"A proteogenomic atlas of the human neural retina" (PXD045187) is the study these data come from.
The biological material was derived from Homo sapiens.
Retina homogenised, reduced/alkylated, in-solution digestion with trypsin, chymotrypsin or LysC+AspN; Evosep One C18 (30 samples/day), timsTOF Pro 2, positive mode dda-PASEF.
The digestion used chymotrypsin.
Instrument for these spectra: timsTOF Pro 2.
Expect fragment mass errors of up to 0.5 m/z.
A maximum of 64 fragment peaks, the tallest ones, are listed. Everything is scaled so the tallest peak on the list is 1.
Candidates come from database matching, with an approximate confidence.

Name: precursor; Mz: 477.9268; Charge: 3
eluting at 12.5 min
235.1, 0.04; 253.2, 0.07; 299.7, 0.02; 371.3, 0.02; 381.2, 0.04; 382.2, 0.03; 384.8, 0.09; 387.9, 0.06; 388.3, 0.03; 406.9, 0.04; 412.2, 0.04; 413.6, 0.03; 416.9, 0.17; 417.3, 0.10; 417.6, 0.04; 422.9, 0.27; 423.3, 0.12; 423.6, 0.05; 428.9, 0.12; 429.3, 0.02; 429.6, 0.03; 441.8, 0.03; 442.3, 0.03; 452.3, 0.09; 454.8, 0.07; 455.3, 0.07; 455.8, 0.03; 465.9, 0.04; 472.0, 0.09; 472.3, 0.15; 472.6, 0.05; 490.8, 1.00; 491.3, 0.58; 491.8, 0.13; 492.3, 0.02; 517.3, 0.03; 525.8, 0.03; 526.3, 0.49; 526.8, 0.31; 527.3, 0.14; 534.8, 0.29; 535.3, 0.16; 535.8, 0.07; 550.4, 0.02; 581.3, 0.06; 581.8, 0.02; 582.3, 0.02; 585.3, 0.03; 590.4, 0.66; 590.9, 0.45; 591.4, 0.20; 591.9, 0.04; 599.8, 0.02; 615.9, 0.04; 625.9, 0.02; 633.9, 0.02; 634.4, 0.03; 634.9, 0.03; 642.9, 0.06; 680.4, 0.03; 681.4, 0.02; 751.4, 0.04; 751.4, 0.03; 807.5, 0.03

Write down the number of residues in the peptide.
Residue count: 13.

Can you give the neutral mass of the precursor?
The calculation (m/z − 1.00728) × 3 returns 1430.759 Da.

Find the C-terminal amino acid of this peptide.
Phenylalanine, i.e. F.

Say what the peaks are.
253.2 (y2 +SF), 381.2 (y3 +K), 452.3 (y4 +A), 412.2 (b3 +RVR), 384.8 (b7++), 490.8 (b9++ +PD), 526.3 (b10++ +A), 590.4 (b11++ +K), 422.9 (b12+++ +S), 472.3 (precursor-H2O+++)

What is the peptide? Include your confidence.
- RVRGEVAPDAKSF (confidence 99%)

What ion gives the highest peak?
m/z 490.8 = b9++; the first 9 residues (RVRGEVAPD), charge 2+.

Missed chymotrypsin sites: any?
Zero missed sites.

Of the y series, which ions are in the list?
y2, y3 and y4.